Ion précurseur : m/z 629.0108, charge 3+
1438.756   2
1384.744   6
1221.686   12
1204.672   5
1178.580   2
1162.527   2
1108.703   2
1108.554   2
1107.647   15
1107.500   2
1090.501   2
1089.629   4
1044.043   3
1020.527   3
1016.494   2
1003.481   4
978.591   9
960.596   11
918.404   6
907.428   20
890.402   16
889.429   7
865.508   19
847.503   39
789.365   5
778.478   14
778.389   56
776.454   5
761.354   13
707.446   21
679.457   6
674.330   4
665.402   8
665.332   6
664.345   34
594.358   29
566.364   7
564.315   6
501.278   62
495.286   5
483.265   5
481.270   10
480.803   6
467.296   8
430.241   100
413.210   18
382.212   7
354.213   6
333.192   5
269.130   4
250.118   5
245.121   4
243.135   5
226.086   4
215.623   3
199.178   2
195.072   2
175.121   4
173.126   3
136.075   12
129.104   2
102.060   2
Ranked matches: {"LPNGLVIASLENYAPASR": "secure"}
Modifications: none
Calculated mass: 1884.0105 Da
Intensity explained: 86%
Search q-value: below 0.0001
Residues whose order the peaks leave open: L1-G4, A16-S17
Interpreted peaks: 175.121 = y(1) | 333.192 = y(3) | 430.241 = y(4) | 215.623 = y(4)++ | 501.278 = y(5) | 664.345 = y(6) | 778.389 = y(7) | 907.428 = y(8) | 1020.527 = y(9) | 1178.580 = y(11) | 382.212 = b(4) | 495.286 = b(5) | 594.358 = b(6) | 707.446 = b(7) | 778.478 = b(8) | 865.508 = b(9) | 978.591 = b(10) | 1107.647 = b(11) | 1221.686 = b(12) | 1384.744 = b(13) | 245.121 = y(2)-NH3 | 413.210 = y(4)-NH3 | 483.265 = y(5)-H2O | 761.354 = y(7)-NH3 | 889.429 = y(8)-H2O | 890.402 = y(8)-NH3 | 1003.481 = y(9)-NH3 | 1090.501 = y(10)-NH3 | 847.503 = b(9)-H2O | 960.596 = b(10)-H2O | 1089.629 = b(11)-H2O | 1204.672 = b(12)-NH3 | 1438.756 = b(14)-NH3 | 354.213 = a(4) | 467.296 = a(5) | 566.364 = a(6) | 243.135 = internal-LE | 136.075 = immonium Y

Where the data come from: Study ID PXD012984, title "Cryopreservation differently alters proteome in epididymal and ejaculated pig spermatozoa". The sample originates from Sus scrofa domesticus. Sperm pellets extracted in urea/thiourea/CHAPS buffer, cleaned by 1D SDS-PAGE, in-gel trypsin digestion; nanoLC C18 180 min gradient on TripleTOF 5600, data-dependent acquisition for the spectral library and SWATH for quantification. Sample conditions: material: spermatozoa. The digesting enzyme was trypsin. These spectra were measured on TripleTOF 5600.